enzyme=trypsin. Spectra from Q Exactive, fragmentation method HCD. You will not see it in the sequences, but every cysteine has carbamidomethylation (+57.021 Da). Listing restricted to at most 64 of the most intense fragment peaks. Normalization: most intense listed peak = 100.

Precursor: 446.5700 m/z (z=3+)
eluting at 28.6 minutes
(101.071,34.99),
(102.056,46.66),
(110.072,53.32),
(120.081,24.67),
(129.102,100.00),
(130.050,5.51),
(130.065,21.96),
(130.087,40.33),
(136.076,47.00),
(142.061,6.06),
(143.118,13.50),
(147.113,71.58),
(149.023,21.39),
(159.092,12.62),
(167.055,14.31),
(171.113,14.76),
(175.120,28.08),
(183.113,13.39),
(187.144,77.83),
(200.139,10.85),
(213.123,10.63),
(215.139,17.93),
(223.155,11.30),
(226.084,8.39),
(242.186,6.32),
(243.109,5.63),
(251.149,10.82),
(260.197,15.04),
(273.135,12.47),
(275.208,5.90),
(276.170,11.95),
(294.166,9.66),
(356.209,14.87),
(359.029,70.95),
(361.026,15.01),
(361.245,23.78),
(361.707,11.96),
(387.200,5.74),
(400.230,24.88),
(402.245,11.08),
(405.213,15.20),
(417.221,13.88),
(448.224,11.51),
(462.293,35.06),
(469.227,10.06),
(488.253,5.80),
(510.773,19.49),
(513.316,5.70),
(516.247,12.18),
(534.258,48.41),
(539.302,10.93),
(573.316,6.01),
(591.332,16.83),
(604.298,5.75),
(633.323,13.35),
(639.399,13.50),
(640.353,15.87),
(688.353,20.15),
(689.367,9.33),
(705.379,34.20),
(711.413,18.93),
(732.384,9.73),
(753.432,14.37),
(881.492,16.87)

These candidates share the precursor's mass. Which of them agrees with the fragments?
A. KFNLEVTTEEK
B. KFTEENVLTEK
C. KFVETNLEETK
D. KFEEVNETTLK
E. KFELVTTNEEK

D, peptide KFEEVNETTLK. b and y ions matched: 2 for A, 2 for B, 2 for C, 10 for D and 3 for E.

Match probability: 0.99
Assigned peaks: y1 = 147.11 | y2 = 260.20 | y3 = 361.25 | y4 = 462.29 | y5 = 591.33 | y6 = 705.38 | b2 = 276.17 | b3 = 405.21 | b4 = 534.26 | b5 = 633.32 | y1-H2O = 129.10 | y1-NH3 = 130.09 | y2-H2O = 242.19 | y6-NH3 = 688.35 | b3-H2O = 387.20 | b4-H2O = 516.25 | immonium E = 102.06 | immonium F = 120.08
Another precursor seems to contribute: VLNQQLTNHIR/3 at m/z 445.92, with y1 = 175.12 | y4 = 539.30 | y5 = 640.35 | y6 = 753.43 | y7 = 881.49